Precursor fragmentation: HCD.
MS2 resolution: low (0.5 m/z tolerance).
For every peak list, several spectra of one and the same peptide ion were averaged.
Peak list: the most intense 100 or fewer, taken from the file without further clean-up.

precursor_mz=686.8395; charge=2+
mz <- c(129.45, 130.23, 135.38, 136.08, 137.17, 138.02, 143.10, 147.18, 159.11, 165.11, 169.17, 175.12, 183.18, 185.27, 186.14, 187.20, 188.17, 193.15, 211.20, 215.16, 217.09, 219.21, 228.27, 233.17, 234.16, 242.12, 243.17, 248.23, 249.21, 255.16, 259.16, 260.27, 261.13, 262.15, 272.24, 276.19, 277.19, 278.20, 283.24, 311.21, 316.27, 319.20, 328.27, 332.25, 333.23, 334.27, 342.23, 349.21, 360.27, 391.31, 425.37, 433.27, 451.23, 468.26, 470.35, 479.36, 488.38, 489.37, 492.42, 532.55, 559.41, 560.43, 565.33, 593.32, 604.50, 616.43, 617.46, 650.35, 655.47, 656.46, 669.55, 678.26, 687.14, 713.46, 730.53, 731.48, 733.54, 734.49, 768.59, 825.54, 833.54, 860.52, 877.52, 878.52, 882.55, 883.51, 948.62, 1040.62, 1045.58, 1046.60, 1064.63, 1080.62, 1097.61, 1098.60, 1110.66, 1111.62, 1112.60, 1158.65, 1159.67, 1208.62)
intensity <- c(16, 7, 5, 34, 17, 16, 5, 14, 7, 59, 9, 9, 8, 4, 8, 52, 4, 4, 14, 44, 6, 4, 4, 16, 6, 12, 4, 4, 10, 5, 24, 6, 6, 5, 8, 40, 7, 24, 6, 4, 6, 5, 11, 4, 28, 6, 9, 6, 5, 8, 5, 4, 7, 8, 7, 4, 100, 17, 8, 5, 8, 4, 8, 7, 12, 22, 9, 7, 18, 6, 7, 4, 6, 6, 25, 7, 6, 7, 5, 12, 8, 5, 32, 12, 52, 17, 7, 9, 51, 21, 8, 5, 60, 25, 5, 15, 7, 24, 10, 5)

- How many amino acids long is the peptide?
  The peptide has 12 residues.

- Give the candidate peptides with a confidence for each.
  FQGYFNGAPLMK
Reliability: very strong, 99%

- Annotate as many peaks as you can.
  136.08 (imm. Y), 147.18 (y1), 248.23 (a2), 259.16 (b2-NH3), 276.19 (b2), 278.20 (y2), 316.27 (b3-NH3), 333.23 (b3), 391.31 (y3), 468.26 (a4), 470.35 (y4-H2O), 479.36 (b4-NH3), 488.38 (y4), 489.37 (y4 isotope), 559.41 (y5), 616.43 (y6), 617.46 (y6 isotope), 713.46 (y7-NH3), 730.53 (y7), 731.48 (y7 isotope), 860.52 (y8-NH3), 877.52 (y8), 878.52 (y8 isotope), 1040.62 (y9), 1080.62 (y10-NH3), 1097.61 (y10), 1098.60 (y10 isotope)

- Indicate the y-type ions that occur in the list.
  y1, y2, y3, y4, y5, y6, y7, y8, y9 and y10.

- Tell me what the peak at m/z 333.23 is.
  You are looking at b3 at m/z 333.23, which corresponds to the first 3 residues (FQG), charge 1+.